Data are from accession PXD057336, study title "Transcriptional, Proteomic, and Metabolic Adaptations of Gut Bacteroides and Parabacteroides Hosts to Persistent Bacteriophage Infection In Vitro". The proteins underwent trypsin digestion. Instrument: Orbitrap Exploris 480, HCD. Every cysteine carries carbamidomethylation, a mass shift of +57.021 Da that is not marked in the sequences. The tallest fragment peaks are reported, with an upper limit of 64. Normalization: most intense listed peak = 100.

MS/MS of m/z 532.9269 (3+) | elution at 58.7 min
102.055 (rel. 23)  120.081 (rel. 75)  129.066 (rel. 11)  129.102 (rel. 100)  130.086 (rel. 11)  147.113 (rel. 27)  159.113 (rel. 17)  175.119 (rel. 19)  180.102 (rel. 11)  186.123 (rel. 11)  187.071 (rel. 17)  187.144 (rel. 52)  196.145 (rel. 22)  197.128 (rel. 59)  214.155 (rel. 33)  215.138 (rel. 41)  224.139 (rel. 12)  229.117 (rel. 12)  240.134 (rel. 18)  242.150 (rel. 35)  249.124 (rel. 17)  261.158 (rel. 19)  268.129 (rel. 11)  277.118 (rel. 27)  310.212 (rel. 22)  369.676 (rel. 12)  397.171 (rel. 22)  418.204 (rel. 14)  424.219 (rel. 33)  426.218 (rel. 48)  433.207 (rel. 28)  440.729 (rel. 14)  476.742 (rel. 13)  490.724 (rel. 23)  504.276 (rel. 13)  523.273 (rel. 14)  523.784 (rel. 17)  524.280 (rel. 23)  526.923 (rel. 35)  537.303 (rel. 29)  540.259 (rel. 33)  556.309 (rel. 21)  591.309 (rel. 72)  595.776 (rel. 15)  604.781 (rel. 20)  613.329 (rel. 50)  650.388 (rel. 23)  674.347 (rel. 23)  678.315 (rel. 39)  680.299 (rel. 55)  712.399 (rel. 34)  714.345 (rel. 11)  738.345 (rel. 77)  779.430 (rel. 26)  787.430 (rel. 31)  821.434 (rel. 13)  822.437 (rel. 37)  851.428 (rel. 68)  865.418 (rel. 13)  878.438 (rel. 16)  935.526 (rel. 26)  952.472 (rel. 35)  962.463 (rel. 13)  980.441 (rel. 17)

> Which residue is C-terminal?
Arginine, written R.

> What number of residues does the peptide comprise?
The peptide has 13 residues.

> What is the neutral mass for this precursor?
It is 1595.759 Da, since (m/z − 1.00728) × 3 gives that value.

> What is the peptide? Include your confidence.
QIFEVDGKFDNER, 99%

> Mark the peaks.
175.12 (y_1), 418.20 (y_3), 680.30 (y_5), 865.42 (y_7), 433.21 (y_7^2), 980.44 (y_8), 490.72 (y_8^2), 540.26 (y_9^2), 604.78 (y_10^2), 678.32 (y_11^2), 242.15 (b_2), 595.78 (y_10-H2O^2), 224.14 (b_2-H2O), 714.35 (b_6-H2O), 214.16 (a_2), 526.92 (precursor-H2O^3), 102.06 (imm. E), 120.08 (imm. F)
Likely also present: LTLM[+15.9949]SESLR (2+), giving 215.14 (b_2), 504.28 (y_4), 591.31 (y_5), 738.35 (y_6), 851.43 (y_7), 952.47 (y_8)